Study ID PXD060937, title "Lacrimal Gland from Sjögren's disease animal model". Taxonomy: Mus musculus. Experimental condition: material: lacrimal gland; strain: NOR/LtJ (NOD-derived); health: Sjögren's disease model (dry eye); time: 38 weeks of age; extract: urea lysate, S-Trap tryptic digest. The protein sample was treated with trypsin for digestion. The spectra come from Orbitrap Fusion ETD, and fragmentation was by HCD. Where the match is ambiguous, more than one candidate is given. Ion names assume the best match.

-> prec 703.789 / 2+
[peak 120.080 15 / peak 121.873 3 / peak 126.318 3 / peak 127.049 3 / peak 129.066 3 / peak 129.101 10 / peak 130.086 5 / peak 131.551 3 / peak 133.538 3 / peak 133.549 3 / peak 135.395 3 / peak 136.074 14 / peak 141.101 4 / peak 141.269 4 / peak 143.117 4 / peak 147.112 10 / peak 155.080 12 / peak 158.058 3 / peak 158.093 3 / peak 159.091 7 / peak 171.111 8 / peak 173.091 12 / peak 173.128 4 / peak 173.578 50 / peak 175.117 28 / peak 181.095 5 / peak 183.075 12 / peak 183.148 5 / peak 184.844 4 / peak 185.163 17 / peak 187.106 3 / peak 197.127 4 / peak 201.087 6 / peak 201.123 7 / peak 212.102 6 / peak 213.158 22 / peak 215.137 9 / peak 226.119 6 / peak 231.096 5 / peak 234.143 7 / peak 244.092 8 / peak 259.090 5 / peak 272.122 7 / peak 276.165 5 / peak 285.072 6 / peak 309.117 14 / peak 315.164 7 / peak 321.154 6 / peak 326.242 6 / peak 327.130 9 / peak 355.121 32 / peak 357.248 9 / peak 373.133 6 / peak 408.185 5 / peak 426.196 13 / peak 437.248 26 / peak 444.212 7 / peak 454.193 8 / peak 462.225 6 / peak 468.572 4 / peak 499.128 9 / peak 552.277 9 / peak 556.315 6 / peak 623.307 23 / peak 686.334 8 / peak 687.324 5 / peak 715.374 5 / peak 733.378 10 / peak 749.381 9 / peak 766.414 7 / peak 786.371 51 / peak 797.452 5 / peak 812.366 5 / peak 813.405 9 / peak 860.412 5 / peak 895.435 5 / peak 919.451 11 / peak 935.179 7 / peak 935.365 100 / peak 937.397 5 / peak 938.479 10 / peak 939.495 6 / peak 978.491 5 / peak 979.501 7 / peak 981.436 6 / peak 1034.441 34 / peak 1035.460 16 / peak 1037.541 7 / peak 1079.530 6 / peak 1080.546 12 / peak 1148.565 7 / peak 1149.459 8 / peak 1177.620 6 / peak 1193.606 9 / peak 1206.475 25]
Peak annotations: y1 +R = 175.117, y3 +VY = 437.248, y4 +D = 552.277, y5 +A = 623.307, y6 +Y = 786.371, y7 +C[Methylthio] = 935.365, y8 +V = 1034.441, y9 +D = 1149.459, y10 +G = 1206.475, b2 +EA = 201.087, b4 +GD = 373.133, y1-NH3 = 158.093, y2-NH3 = 321.154, b2-H2O = 183.075, b4-H2O = 355.121, b5-H2O = 454.193, a2 = 173.091, int(AG) = 129.066, int(AGD) = 244.092, int(GDV) = 272.122, int(C[Methylthio]YAD) = 499.128, imm. Y = 136.074
ID: EAGDVC[Methylthio]YADVYR
Assignment confidence: high, 99%
Theoretical neutral mass: 1405.5642 Da; Matched intensity: 44%; Bond coverage: 9 of 11; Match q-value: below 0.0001; From protein: Serine/arginine-rich splicing factor 1 (Srsf1, Q6PDM2); Residues: 143-154; Stretches of unproven order: E1-A2, V10-Y11